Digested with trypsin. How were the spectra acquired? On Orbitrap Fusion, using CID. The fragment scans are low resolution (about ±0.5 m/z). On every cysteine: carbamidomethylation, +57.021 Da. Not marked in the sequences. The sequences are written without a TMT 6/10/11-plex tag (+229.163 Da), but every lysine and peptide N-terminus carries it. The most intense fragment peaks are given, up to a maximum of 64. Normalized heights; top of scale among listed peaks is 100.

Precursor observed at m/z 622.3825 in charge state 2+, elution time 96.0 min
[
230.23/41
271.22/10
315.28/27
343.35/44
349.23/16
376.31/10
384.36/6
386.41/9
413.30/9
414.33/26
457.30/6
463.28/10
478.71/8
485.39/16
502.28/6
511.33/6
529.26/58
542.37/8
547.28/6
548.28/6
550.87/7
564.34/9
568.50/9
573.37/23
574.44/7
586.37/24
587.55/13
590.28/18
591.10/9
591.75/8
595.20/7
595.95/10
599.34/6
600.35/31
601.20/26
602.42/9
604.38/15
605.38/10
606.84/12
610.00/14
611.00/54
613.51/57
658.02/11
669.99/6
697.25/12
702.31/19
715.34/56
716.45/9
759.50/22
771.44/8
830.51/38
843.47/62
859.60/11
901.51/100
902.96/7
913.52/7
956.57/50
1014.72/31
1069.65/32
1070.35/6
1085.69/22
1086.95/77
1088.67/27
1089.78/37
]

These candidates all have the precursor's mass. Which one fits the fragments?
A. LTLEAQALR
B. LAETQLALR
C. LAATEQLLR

Candidate C: LAATEQLLR. How many b and y ions does each candidate match? 4 for A, 7 for B and 13 for C.

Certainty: 99%
Fragment assignments:
  529.26 y4
  759.50 y6
  830.51 y7
  901.51 y8
  343.35 b1
  414.33 b2
  485.39 b3
  586.37 b4
  715.34 b5
  843.47 b6
  956.57 b7
  1069.65 b8
  271.22 y2-NH3
  384.36 y3-NH3
  511.33 y4-H2O
  315.28 a1
  386.41 a2
  457.30 a3
  613.51 precursor-H2O²⁺
  716.45 b5 isotope